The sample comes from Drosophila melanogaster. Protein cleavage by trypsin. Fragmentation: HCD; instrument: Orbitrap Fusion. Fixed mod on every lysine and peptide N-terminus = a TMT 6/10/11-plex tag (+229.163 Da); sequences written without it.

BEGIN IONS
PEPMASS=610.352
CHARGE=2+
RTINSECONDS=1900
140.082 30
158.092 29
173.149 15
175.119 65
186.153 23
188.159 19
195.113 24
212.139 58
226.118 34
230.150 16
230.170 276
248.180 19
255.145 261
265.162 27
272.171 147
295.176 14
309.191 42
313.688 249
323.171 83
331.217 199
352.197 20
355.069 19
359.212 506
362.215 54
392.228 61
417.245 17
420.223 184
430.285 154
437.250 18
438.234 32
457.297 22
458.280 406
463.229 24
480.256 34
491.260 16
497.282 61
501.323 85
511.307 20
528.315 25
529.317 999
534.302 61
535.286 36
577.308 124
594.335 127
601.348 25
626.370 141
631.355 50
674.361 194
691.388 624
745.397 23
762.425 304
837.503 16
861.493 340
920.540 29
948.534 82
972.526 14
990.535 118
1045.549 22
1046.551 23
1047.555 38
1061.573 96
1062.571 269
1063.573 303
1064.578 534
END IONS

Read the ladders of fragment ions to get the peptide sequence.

Precursor: m/z 610.352; charge: 2+; neutral mass: 1218.689 Da.

From the C-terminus, the y series, with water plus one proton (19.018) as its origin:
y1 175.119: +156.101 = R
y2 272.171: +97.052 = P
y4 497.282: +225.111 = possibly P + Q
y5 594.335: +97.053 = P
y6 691.388: +97.053 = P
y7 762.425: +71.037 = A
y8 861.493: +99.068 = V
Final y -> MH+: 358.20 = E with the terminal +229.16

b series, read from the N-terminus, starting from a proton (1.007):
b1 359.212: +358.205 = E with the terminal +229.16
b2 458.280: +99.068 = V
b3 529.317: +71.037 = A
b4 626.370: +97.053 = P
b? 948.534: +322.164 = a stretch that the mass alone does not identify
Remaining mass between the last b ion and MH+ - H2O: 253.15 = possibly P + R

What the steps support is EVAPP{225.111}PR; they leave the rest open.

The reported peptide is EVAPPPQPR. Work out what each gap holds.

PQ accounts for the 225.111 gap (calc. 225.111).
Whole peptide: calculated 1218.692 Da, measured 1218.689.

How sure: secure, 99%
Fragment matches:
175.119	y1
272.171	y2
497.282	y4
594.335	y5
691.388	y6
762.425	y7
861.493	y8
359.212	b1
458.280	b2
529.317	b3
626.370	b4
948.534	b7
158.092	y1-NH3
255.145	y2-NH3
480.256	y4-NH3
577.308	y5-NH3
674.361	y6-NH3
745.397	y7-NH3
511.307	b3-H2O
331.217	a1
430.285	a2
501.323	a3
920.540	a7
601.348	precursor-H2O²⁺
195.113	internal PP
226.118	internal PQ
323.171	internal PPQ
420.223	internal PPPQ
230.170	intact tag